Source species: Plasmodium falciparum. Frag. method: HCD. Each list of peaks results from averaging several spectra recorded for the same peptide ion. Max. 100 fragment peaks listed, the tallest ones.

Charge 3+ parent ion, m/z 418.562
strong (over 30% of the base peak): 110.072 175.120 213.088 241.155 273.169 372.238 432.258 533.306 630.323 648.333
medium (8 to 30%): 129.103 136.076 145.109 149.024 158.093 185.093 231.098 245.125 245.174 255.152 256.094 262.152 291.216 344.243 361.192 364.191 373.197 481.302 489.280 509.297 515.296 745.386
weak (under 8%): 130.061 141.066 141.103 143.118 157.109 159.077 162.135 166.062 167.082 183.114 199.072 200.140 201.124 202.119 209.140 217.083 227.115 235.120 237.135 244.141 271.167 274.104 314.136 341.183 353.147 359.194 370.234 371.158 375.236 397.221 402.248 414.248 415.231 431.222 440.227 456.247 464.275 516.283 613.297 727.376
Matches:
1. [+144.1021]-QVHPDTGISR (confident)
Modified residues: an iTRAQ 4-plex tag on the N-terminus; Monoisotopic mass: 1252.6646 Da; Order not fixed by the main ion series: none
Labelled peaks:
imm H	110.07
TG-H2O internal	141.07
cleaved tag	145.11
y1-H2O+	157.11
y1-NH3+	158.09
TG internal	159.08
y1+	175.12
IS-H2O internal	183.11
PD-CO internal	185.09
DT-H2O internal	199.07
IS internal	201.12
VH-CO internal	209.14
PD internal	213.09
DT internal	217.08
HP internal	235.12
VH internal	237.14
y2-H2O+	244.14
y2-NH3+	245.13
a1+	245.17
b3++	255.15
DTG-H2O internal	256.09
y2+	262.15
b1+	273.17
DTG internal	274.10
PDT internal	314.14
a2+	344.24
TGIS internal	359.19
b5++	361.19
y7-H2O++	364.19
PDTG internal	371.16
b2+	372.24
y7++	373.20
y3+	375.24
y4-H2O+	414.25
y4-NH3+	415.23
b7-H2O++	431.22
y4+	432.26
b7++	440.23
a3+	481.30
b3+	509.30
y5-H2O+	515.30
y5-NH3+	516.28
y5+	533.31
y6-H2O+	630.32
y6+	648.33
y7-H2O+	727.38
y7+	745.39